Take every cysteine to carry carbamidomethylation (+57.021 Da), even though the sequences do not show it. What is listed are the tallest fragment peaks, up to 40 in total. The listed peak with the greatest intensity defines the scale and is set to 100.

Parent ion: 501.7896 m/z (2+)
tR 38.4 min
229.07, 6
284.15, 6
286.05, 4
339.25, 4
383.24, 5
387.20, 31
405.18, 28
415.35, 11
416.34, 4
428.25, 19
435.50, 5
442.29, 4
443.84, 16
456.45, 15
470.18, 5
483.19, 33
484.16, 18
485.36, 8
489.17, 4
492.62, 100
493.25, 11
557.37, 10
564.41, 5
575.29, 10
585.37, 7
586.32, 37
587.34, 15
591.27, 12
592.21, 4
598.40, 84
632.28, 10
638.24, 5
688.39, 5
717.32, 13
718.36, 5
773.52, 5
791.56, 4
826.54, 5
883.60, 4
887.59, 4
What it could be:
* SKVIGIDLGT, confident, 99%
PTMs: none
Molecular formula: C44H79N11O15
Cleavages seen: 5 of 9
Protein match: Chaperone protein DnaK (dnaK, P17820)
Position in protein: 2-11
Taxon: Bacillus subtilis
What each peak is: 387.20 is y4-H2O, 405.18 is y4, 428.25 is b4, 442.29 is b9 2+, 492.62 is prec-H2O 2+, 557.37 is y6-H2O, 575.29 is y6, 598.40 is b6, 688.39 is y7, 826.54 is b8, 883.60 is b9

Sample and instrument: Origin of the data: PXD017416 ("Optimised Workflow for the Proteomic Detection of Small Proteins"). Sample source (organism): Bacillus subtilis subsp. subtilis str. 168. Experimental condition: strain: 168 trp+; material: cells (intracellular proteins); extract: Arg-C digest; method: LTQ Orbitrap Elite, CID. Fragmentation by CID. Expect fragment mass errors of up to 0.5 m/z.